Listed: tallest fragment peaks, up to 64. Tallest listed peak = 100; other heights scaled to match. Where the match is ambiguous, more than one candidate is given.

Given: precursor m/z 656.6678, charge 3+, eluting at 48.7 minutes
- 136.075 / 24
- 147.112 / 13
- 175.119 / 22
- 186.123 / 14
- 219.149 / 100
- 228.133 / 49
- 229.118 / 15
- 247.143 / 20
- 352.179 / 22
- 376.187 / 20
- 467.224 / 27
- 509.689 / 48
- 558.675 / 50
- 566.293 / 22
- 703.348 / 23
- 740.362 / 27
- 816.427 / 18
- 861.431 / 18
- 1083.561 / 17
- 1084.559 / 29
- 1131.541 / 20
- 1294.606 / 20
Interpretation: FVELGKYDEALHVYER - high, 99%
Mods: none | Share of listed intensity explained: 67% | Bonds covered: 10 of 15 | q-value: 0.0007 | From protein: N-terminal acetyltransferase B complex subunit MDM20 (MDM20, Q12387) | Location: 85-100 | Taxon: Saccharomyces cerevisiae
Annotation: 136.08 (imm. Y), 175.12 (y1), 186.12 (int(GK)), 219.15 (a2), 229.12 (int(VE)), 247.14 (b2), 352.18 (y5++), 376.19 (b3), 467.22 (y3), 566.29 (y4), 703.35 (y5), 740.36 (y12++), 816.43 (y6), 861.43 (y14++), 1131.54 (y9), 1294.61 (y10)

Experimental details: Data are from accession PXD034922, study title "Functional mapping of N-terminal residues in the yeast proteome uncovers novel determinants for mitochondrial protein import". The sample was prepared from Saccharomyces cerevisiae. Conditions of this sample: strain: BY4741; material: cells; genotype: NAT3-protein A tagged; treatment: bait Nat3p (NatB); extract: IgG affinity purification of translating ribosomes (sel-TRAP). Protein cleavage by trypsin. Instrument = Q Exactive; fragmentation = HCD.